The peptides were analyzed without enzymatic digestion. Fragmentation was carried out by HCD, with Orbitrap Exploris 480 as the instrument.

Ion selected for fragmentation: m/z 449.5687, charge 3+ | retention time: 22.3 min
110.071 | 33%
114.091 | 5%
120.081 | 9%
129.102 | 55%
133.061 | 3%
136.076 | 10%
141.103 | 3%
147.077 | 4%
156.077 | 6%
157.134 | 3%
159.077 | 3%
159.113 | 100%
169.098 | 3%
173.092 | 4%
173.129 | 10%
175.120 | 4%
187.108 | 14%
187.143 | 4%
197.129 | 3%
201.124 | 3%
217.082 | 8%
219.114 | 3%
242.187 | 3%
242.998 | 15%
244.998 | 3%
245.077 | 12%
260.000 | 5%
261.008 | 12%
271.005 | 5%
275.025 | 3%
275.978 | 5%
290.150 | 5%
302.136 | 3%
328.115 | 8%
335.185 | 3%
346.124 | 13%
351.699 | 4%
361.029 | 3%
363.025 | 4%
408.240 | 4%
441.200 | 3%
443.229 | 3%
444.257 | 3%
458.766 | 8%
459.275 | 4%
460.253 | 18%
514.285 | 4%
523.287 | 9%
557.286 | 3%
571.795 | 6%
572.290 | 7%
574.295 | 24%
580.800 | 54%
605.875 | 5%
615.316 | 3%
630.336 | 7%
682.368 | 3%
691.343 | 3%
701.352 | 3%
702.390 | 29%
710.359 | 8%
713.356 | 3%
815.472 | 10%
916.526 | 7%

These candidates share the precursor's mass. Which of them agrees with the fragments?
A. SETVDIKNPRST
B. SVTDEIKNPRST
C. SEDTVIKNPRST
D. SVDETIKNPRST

Choice D, SVDETIKNPRST. Tally of matched b and y ions: 8 for A, 9 for B, 8 for C and 13 for D.

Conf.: firm, 99%
Fragment matches: 159.113: a2 | 169.098: b2-H2O | 187.108: b2 | 217.082: internal DE-CO | 242.187: internal IK | 245.077: internal DE | 302.136: b3 | 328.115: internal DET-H2O | 346.124: internal DET | 351.699: y6^2+ | 408.240: y7^2+ | 443.229: y4-NH3 | 458.766: y8^2+ | 460.253: y4 | 514.285: y9-H2O^2+ | 523.287: y9^2+ | 571.795: y10-H2O^2+ | 572.290: y10-NH3^2+ | 574.295: y5 | 580.800: y10^2+ | 630.336: y11^2+ | 702.390: y6 | 815.472: y7 | 916.526: y8